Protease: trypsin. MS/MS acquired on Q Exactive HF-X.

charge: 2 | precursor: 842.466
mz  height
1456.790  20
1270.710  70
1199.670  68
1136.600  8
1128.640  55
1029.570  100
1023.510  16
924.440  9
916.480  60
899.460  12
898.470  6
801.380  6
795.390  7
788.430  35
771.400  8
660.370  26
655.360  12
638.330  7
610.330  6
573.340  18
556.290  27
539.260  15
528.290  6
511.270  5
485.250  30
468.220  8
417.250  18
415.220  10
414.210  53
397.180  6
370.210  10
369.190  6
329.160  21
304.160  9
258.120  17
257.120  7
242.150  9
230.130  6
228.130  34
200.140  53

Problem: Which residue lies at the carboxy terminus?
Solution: Arginine (R).

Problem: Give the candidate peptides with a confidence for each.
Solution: NLWAAVLQQSGVLER (0.99)

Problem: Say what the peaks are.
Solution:
a2+: 200.140
b2+: 228.130
internal-LQ: 242.150
y2+: 304.160
internal-WAA: 329.160
internal-LQQ: 370.210
b3-NH3+: 397.180
b3+: 414.210
y3+: 417.250
b4-NH3+: 468.220
b4+: 485.250
a5+: 528.290
b5-NH3+: 539.260
b5+: 556.290
y5+: 573.340
b6-NH3+: 638.330
b6+: 655.360
y6+: 660.370
y7-NH3+: 771.400
y7+: 788.430
y8-H2O+: 898.470
y8-NH3+: 899.460
y8+: 916.480
y9+: 1029.570
y10+: 1128.640
y11+: 1199.670
y12+: 1270.710
y13+: 1456.790

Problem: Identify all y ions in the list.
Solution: y2, y3, y5, y6, y7, y8, y9, y10, y11, y12 and y13.